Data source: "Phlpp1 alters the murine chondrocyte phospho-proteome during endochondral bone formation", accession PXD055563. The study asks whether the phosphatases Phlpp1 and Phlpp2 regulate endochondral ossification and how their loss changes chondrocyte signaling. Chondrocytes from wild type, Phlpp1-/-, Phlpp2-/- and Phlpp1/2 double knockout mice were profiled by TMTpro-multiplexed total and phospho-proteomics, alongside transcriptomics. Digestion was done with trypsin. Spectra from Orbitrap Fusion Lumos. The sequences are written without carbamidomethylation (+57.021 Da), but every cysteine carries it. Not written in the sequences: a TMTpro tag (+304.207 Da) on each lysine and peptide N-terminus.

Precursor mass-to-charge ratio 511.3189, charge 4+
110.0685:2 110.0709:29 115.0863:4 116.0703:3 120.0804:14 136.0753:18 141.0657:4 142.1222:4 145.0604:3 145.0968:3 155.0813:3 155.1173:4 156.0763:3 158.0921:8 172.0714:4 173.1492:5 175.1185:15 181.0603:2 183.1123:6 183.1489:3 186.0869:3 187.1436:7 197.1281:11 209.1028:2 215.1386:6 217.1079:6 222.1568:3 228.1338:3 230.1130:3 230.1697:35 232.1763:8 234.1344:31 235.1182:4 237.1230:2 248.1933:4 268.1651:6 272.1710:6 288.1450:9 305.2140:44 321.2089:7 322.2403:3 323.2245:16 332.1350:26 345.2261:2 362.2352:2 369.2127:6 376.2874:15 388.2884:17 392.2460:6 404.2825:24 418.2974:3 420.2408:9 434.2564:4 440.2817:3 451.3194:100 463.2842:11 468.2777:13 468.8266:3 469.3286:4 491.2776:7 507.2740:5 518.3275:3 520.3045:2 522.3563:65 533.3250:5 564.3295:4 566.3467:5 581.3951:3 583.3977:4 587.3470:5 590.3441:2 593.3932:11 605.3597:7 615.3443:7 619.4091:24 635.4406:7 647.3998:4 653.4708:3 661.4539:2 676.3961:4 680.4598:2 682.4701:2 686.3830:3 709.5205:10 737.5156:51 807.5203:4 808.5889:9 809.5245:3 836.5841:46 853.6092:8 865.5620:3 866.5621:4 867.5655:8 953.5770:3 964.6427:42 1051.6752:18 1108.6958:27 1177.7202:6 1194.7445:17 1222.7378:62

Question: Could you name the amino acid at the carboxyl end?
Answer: Lysine [K].

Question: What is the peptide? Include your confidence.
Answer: KVQSGNINAAK [0.99]

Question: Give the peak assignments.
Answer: tag ion = 305.2140, y1 = 451.3194, y2 = 522.3563, y3 = 593.3932, a1 = 709.5205, b1 = 737.5156, a2 = 808.5889, b2 = 836.5841, b3 = 964.6427, b4 = 1051.6752, b5 = 1108.6958, a6 = 1194.7445, b6 = 1222.7378

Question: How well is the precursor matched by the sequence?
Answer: Calculated m/z 511.3189 implies an error of 0.0 ppm.